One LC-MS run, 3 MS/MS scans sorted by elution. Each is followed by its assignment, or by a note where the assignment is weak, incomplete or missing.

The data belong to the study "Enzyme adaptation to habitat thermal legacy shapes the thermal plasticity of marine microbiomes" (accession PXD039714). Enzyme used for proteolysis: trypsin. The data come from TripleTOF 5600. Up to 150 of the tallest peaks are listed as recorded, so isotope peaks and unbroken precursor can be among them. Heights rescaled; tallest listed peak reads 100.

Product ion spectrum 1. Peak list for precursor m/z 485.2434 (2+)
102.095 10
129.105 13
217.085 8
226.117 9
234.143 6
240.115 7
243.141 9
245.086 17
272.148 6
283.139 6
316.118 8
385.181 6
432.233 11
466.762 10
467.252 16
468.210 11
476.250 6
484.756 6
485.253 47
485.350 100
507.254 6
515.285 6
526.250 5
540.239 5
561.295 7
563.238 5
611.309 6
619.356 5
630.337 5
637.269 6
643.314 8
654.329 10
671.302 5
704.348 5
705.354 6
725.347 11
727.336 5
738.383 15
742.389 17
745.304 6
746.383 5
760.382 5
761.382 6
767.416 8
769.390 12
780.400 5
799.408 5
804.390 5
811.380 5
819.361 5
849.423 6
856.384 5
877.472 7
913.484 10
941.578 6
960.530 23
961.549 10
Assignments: -
What it could be: no confident match

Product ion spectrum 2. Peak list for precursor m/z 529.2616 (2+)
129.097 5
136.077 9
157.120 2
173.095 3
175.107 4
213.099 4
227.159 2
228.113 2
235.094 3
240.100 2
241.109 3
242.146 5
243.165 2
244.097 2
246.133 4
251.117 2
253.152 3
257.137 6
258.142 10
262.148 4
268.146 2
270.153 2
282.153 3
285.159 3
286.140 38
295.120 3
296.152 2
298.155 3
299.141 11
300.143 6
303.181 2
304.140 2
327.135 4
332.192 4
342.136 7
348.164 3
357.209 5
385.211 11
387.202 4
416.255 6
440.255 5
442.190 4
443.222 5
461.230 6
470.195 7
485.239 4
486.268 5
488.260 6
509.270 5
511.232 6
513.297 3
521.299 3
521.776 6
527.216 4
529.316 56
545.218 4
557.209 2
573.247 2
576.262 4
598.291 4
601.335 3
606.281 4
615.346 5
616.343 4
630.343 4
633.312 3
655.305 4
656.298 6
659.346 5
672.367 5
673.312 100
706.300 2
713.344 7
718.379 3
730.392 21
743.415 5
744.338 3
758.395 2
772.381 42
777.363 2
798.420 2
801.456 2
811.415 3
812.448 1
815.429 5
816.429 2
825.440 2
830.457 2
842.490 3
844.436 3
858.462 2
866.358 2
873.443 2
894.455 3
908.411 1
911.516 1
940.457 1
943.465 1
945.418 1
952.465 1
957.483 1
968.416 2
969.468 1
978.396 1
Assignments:
y3	332.19
y4	461.23
y5	576.26
y6	673.31
y7	772.38
b3	286.14
b4	385.21
y4-H2O	443.22
y6-H2O	655.31
y6-NH3	656.30
a3	258.14
What it could be:
* DGIVPDEQGK (confidence 75%)
* something unlisted (confidence 25%)

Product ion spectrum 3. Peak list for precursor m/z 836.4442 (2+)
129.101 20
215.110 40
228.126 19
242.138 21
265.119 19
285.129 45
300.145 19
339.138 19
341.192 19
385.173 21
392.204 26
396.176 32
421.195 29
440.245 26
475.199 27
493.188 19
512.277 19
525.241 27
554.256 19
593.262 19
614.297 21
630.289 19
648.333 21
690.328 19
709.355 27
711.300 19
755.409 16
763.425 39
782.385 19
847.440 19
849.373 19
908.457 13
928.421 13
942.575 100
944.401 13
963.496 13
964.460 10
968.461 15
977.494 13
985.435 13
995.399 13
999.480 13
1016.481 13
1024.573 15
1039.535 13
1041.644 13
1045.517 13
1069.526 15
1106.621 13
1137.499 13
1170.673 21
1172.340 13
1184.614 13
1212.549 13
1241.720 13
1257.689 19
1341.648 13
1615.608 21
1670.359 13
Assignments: -
What it could be: no confident match